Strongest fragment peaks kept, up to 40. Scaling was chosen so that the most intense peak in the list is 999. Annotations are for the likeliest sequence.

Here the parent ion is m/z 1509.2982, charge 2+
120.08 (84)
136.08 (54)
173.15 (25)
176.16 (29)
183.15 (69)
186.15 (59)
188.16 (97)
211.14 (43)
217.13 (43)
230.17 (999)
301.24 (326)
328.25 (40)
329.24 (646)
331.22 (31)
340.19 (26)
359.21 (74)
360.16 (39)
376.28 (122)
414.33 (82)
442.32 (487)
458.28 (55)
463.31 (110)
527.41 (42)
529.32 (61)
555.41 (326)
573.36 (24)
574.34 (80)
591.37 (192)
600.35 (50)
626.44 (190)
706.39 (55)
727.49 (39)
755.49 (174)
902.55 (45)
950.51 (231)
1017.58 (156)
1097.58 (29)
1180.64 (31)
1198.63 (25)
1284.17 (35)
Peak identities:
376.28 y(1) +K[+229.1629]
463.31 y(2) +S
591.37 y(3) +Q
706.39 y(4) +D
950.51 y(6) +PF
1097.58 y(7) +F
1198.63 y(8) +T
329.24 b(1) +[+229.1629]-V
442.32 b(2) +I
555.41 b(3) +L
626.44 b(4) +A
755.49 b(5) +E
902.55 b(6) +F
1017.58 b(7) +D
1180.64 b(8) +Y
573.36 y(3)-H2O
574.34 y(3)-NH3
301.24 a(1)
414.33 a(2)
527.41 a(3)
727.49 a(5)
183.15 internal PL-CO
211.14 internal PL
340.19 internal PLE
360.16 internal PFD
120.08 F immonium
136.08 Y immonium
230.17 whole tag
Suggested sequence: [+229.1629]-VILAEFDYTAQPLETFPFDQSK[+229.1629]
Estimated probability: 99%
Also possible: nothing close
PTMs: a TMT 6/10/11-plex tag on the N-terminus and a TMT 6/10/11-plex tag on K22
Monoisotopic mass: 3016.5839 Da
Explained intensity: 89%
Bond coverage: 15 of 21
Protein match: Sulfide:quinone oxidoreductase, mitochondrial (Sqor, Q9R112)
Organism: Mus musculus
Residues the ladder does not order: T9-E14, P17-F18

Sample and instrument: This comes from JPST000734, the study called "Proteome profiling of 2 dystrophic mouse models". The biological source of the sample is Mus musculus. Sample conditions: strain: C57BL/6 background; material: tibialis anterior muscle; health: mixed: healthy and Duchenne muscular dystrophy models; time: 16 weeks of age; multiplexed genotypes: wild type, mdx, mdx52 (3 mice each); fraction: IEF fraction 10. The digestion used trypsin. Spectra from Q Exactive, fragmentation method HCD.